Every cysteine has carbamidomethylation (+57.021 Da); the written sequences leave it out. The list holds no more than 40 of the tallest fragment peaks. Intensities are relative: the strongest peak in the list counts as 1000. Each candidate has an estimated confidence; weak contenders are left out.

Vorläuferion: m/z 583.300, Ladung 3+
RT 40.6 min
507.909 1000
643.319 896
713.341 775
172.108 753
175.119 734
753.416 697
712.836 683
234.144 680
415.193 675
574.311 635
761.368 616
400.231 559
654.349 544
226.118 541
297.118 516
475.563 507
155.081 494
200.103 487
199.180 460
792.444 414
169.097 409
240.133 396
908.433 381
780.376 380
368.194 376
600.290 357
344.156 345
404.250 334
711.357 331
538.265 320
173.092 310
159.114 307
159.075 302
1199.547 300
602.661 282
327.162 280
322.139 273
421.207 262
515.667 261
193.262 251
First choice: LLPPQYQAGHGADQPR
Probability: 0.99
Modifications: none
Monoisotopic mass: 1746.8802 Da
Matched intensity: 40%
Observed mass: 1746.878 Da
Order not fixed by the main ion series: P4-Q5, Y6-Q7, A8-G9, G11-D13, Q14-P15
Identified fragments: y14³⁺ (507.91); y6 (643.32); y13²⁺ iso1 (713.34); y1 (175.12); y13²⁺ (712.84); y14²⁺ (761.37); y3 (400.23); y13³⁺ (475.56); a2 (199.18); y9 (908.43); y7 (780.38); y11²⁺ (600.29); y11 (1199.55)

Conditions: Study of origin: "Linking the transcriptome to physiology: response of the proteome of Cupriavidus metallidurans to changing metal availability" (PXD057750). The sample analysed here came from Cupriavidus metallidurans CH34. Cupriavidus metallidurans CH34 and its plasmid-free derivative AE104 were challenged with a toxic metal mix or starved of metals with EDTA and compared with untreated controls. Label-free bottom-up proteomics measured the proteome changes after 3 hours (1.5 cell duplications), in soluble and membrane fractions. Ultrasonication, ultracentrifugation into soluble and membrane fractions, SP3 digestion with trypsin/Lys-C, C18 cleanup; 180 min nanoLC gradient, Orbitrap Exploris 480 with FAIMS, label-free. The sample: medium: Tris-buffered mineral salt medium with sodium gluconate. Enzymatic digestion was performed using trypsin. Instrument used: Orbitrap Exploris 480. Fragmentation used: HCD.